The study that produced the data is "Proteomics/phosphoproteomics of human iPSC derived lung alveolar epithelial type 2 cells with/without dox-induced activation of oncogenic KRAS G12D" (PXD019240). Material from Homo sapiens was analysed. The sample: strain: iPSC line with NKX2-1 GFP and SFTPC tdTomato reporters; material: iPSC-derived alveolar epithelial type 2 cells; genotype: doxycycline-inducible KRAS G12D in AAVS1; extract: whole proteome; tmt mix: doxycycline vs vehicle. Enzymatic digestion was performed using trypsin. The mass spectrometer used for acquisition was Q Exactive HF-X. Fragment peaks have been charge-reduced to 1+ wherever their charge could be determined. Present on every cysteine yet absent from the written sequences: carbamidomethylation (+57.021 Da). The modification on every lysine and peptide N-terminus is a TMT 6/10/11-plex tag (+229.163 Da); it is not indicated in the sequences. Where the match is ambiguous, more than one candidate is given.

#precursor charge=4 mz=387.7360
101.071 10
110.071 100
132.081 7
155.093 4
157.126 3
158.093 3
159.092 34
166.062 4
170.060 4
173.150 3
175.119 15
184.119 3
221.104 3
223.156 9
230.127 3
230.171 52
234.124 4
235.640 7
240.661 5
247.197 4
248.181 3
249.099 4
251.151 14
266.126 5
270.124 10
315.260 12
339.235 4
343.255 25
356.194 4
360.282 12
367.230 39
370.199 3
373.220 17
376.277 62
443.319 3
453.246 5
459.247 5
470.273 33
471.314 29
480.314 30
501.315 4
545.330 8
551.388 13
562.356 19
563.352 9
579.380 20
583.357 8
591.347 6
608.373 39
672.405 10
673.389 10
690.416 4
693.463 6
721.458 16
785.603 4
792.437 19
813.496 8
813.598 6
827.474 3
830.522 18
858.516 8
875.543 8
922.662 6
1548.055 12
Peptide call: LQHLHQWK [99%]
Modified residues: only the fixed ones
Formula: C67[13C]8H116N18[15N]2O15
Theoretical neutral mass: 1546.9138 Da
Precursor mass error: +0.7 ppm
Explained intensity: 59%
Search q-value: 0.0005
From protein: Tryptophan--tRNA ligase, mitochondrial (WARS2, Q9UGM6)
Protein positions: 136-143
Observed mass: 1546.915 Da
Annotated peaks: immonium Q (101.071), immonium H (110.071), immonium W (159.092), internal-HL-28 (223.156), intact tag (230.171), internal-HL (251.151), internal-QH (266.126), a1 (315.260), b1 (343.255), y1 (376.277), a2 (443.319), b2 (471.314), y2-17 (545.330), y2 (562.356), b3-17 (591.347), b3 (608.373), y3-18 (672.405), y3-17 (673.389), y3 (690.416), a4 (693.463), b4 (721.458), y4 (827.474), a5 (830.522), b5 (858.516)